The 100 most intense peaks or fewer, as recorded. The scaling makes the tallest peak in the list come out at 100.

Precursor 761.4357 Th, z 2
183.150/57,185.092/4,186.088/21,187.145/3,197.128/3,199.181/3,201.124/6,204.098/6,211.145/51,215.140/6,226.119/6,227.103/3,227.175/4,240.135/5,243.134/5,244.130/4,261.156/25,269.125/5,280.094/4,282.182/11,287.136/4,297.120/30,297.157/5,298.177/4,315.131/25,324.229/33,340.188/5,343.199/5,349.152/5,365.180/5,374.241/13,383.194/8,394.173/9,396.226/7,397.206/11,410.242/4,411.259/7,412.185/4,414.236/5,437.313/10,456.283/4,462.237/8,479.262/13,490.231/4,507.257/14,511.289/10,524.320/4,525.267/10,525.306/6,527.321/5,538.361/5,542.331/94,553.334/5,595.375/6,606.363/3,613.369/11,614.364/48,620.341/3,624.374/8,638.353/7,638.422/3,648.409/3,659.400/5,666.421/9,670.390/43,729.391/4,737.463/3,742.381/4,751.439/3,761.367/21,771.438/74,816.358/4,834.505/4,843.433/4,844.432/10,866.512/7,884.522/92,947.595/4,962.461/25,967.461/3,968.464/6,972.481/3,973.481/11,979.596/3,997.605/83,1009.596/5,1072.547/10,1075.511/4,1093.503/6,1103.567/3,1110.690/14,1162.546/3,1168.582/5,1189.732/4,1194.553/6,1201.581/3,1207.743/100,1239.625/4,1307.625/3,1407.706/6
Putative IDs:
- EGQPIILTGAPAINK 99%
Formula: C68H116N18O21 | Mass error: +0.4 ppm | Share of listed intensity explained: 71% | Bond coverage: 10 of 14 | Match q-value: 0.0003 | Protein: Acetyl-CoA carboxylase (ACC1, Q00955) | Protein positions: 1750-1764 | Neutral mass: 1520.857 Da | Order not fixed by the main ion series: E1-Q3, P11-A12, N14-K15
Fragment assignments: 1207.743 = y12; 542.331 = y5; 884.522 = y9; 997.605 = y10; 771.438 = y8; 183.150 = int. PI-CO; 211.145 = int. PI; 670.390 = y7; 324.229 = int. PII; 297.120 = b3-H2O; 315.131 = b3; 261.156 = y2; 186.088 = int. GQ; 507.257 = b5-H2O; 1110.690 = y11; 374.241 = y3; 282.182 = int. PAI; 613.369 = y6; 437.313 = int. PIIL; 525.267 = b5; 394.173 = b4-H2O; 396.226 = int. GQPI; 638.353 = b6; 866.512 = y9-H2O; 595.375 = y12-H2O²⁺; 525.306 = y5-NH3; 215.140 = int. LT; 226.119 = int. QP; 659.400 = y13-H2O²⁺; 297.157 = int. GAPA; 343.199 = int. LTGA; 538.361 = int. PIILT; 240.135 = int. APA; 227.175 = int. II; 412.185 = b4; 244.130 = y2-NH3; 287.136 = a3; 1189.732 = y12-H2O; 620.341 = b6-H2O; 197.128 = int. LT-H2O; 979.596 = y10-H2O; 187.145 = int. LT-CO; 751.439 = b7; 199.181 = int. II-CO

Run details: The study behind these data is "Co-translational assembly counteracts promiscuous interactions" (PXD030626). Sampled organism(s): Saccharomyces cerevisiae. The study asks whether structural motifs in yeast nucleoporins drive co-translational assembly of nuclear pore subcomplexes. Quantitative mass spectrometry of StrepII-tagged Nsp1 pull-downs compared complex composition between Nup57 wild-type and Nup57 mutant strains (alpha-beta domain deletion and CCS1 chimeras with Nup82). The sample: material: affinity pull-down eluate. The digesting enzyme was trypsin. Instrument = Orbitrap Fusion Lumos. These are deconvoluted peaks, so an ion of higher charge, the precursor included, can appear at its 1+ m/z.